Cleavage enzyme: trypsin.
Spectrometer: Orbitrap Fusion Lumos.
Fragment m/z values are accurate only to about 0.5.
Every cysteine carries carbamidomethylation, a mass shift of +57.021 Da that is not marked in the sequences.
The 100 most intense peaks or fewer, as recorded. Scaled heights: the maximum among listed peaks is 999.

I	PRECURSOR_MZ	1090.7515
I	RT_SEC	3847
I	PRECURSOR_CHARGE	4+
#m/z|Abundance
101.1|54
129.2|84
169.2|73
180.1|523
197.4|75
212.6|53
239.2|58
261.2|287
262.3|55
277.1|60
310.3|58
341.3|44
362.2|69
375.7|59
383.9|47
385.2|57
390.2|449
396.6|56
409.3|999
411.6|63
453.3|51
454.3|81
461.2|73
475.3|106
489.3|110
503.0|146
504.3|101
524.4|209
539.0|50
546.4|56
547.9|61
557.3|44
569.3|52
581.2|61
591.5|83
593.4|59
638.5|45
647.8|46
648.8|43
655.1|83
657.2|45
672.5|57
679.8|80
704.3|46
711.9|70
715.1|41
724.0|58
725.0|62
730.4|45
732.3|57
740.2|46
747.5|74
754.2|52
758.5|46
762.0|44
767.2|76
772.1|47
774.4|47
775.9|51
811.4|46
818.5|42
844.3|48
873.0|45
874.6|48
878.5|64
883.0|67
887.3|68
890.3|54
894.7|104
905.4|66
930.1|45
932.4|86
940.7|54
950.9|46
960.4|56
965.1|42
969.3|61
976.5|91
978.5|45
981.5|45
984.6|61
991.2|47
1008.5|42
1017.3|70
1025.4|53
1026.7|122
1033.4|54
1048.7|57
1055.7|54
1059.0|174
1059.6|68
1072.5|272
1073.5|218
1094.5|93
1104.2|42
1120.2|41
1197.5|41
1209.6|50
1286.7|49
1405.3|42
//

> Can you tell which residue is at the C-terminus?
Residue: lysine (K).

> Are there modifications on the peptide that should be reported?
Reportable modification: yes; oxidation on M2.

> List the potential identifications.
* LM[+15.9949]EIAQQQHAQQQAGSADASANNAKDDDVVDAEFEEVKDK (99%)

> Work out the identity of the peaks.
y4+ 489.3 | y6+ 747.5 | y9+ 1094.5 | y10+ 1209.6 | y11++ 655.1 | b2+ 261.2 | a3+ 362.2 | a4+ 475.3 | y3+ or b3+ 390.2 | y7+ or y25+++ 894.7 | b18++ or y17++ 976.5

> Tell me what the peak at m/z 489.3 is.
Peak m/z 489.3 -> y4+: the last 4 residues (VKDK), charge 1+.

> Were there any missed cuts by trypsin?
missed=2; after K25 and K38.